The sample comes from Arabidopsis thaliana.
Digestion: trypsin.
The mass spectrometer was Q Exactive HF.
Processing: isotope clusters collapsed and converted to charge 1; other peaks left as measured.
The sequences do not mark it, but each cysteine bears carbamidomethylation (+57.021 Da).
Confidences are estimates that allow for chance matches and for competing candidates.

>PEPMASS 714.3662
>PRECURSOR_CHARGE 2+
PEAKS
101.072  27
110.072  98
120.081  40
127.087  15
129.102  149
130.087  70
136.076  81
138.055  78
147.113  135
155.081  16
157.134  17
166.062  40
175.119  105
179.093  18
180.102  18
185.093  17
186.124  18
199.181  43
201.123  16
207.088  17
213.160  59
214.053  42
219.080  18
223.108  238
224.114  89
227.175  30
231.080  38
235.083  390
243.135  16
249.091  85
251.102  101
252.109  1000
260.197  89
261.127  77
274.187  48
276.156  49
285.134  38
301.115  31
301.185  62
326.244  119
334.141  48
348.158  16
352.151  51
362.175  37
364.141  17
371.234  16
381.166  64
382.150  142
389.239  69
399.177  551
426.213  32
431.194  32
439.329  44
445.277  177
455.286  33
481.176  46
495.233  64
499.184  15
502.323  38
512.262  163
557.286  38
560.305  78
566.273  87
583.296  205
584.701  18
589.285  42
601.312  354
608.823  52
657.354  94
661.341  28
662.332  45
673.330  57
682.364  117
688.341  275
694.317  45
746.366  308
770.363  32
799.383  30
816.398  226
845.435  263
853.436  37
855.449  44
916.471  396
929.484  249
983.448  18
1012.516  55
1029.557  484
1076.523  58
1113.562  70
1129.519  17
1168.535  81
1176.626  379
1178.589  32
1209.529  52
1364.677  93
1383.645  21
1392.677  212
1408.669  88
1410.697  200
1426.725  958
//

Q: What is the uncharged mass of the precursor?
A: Take the m/z, subtract 1.00728, multiply what remains by 2, and you get 1426.718 Da.

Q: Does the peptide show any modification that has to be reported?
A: No modifications to list.

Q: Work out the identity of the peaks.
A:
m/z 147.11: y1
m/z 260.20: y2
m/z 445.28: y4
m/z 560.31: y5
m/z 746.37: y7
m/z 845.44: y8
m/z 916.47: y9
m/z 1029.56: y10
m/z 1176.63: y11
m/z 252.11: b2
m/z 399.18: b3
m/z 512.26: b4
m/z 583.30: b5
m/z 682.36: b6
m/z 1168.54: b11
m/z 129.10: y1-H2O
m/z 130.09: y1-NH3
m/z 235.08: b2-NH3
m/z 381.17: b3-H2O
m/z 382.15: b3-NH3
m/z 495.23: b4-NH3
m/z 566.27: b5-NH3
m/z 224.11: a2
m/z 285.13: int. HF
m/z 301.12: int. DGQ
m/z 101.07: imm(Q)
m/z 110.07: imm(H)
m/z 120.08: imm(F)

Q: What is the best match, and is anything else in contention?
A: NHFLAVGEDGQIK - 99%

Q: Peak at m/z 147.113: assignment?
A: Assignment for m/z 147.113: y1, i.e. the last residue (K), charge 1+.

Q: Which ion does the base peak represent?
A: Assignment for m/z 252.109: b2, i.e. the first 2 residues (NH), charge 1+.

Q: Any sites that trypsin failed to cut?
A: None present.

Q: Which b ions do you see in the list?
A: b2, b3, b4, b5, b6 and b11.